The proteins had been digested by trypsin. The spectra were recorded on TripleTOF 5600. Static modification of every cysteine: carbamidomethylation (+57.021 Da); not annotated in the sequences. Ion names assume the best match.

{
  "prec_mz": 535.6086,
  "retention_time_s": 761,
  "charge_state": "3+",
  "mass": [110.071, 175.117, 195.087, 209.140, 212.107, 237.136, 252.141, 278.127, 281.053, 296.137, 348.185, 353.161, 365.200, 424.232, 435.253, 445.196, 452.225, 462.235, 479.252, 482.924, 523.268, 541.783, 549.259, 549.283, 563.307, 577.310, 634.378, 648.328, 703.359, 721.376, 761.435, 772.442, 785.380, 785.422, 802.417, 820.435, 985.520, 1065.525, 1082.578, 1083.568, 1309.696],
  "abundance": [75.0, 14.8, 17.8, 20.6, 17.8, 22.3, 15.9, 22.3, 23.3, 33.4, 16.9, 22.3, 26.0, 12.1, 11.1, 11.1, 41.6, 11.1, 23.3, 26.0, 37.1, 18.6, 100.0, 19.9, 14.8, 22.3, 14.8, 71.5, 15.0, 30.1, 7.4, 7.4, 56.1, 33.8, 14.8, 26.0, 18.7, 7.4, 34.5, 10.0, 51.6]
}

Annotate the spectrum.
y1 at 175.117, y4 at 462.235, y5 at 549.259, y6 at 648.328, y7 at 785.380, y9 at 985.520, y10 at 1082.578, y10++ at 541.783, y11++ at 577.310, y13 at 1309.696, y14+++ at 482.924, b3 at 296.137, b4 at 353.161, b5 at 452.225, b6 at 523.268, b8 at 721.376, b9 at 820.435, b10++ at 479.252, y4-NH3 at 445.196, y10-NH3 at 1065.525, b3-H2O at 278.127, b8-H2O at 703.359, b9-H2O at 802.417, b12-H2O++ at 563.307, a5 at 424.232, int. HG at 195.087, int. VH-CO at 209.140, int. VH at 237.136, immonium H at 110.071

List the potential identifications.
SAHGVAPTVHVSASER
Match confidence: near certain
Alternative assignments: none found